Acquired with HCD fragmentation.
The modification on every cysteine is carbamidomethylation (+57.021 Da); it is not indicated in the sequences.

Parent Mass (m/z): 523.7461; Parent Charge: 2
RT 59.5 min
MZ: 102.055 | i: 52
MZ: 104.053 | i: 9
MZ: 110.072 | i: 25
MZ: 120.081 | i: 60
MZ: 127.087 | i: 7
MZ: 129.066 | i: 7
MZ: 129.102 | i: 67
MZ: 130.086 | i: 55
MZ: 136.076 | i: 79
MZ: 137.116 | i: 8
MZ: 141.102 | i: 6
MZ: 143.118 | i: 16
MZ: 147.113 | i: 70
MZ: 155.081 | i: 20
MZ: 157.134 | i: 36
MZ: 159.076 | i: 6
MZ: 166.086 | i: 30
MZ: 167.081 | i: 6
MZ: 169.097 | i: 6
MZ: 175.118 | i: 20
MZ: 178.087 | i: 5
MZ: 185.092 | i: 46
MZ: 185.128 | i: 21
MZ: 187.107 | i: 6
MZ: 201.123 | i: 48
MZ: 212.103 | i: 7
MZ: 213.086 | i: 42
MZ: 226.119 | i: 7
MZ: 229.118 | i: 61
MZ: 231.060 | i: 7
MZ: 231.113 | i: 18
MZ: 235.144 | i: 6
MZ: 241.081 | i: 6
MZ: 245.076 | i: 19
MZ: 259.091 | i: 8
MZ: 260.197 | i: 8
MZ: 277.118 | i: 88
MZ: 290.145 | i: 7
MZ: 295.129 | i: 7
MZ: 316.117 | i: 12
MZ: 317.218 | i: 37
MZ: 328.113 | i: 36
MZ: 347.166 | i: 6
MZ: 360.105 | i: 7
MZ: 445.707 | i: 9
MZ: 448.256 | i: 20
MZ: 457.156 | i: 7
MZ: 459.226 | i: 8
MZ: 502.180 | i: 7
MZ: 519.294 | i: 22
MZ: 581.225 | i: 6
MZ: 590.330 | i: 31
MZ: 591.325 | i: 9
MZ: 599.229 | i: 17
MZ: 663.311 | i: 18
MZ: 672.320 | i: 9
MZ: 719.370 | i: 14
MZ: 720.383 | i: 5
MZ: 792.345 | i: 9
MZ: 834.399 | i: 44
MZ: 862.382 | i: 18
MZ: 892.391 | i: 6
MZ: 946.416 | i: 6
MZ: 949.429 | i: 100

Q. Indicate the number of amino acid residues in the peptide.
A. Length: 10 residues.

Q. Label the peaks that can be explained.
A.
| m/z | ion |
|---|---|
| 147.11 | y1 |
| 260.20 | y2 |
| 317.22 | y3 |
| 448.26 | y4 |
| 519.29 | y5 |
| 590.33 | y6 |
| 719.37 | y7 |
| 834.40 | y8 |
| 949.43 | y9 |
| 213.09 | b2 |
| 328.11 | b3 |
| 457.16 | b4 |
| 599.23 | b6 |
| 129.10 | y1-18 |
| 130.09 | y1-17 |
| 581.23 | b6-18 |
| 185.09 | a2 |
| 360.11 | int. DDE |
| 102.06 | E immonium |
| 104.05 | M immonium |

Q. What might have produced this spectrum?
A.
#1 PDDEAAMGIK | 99%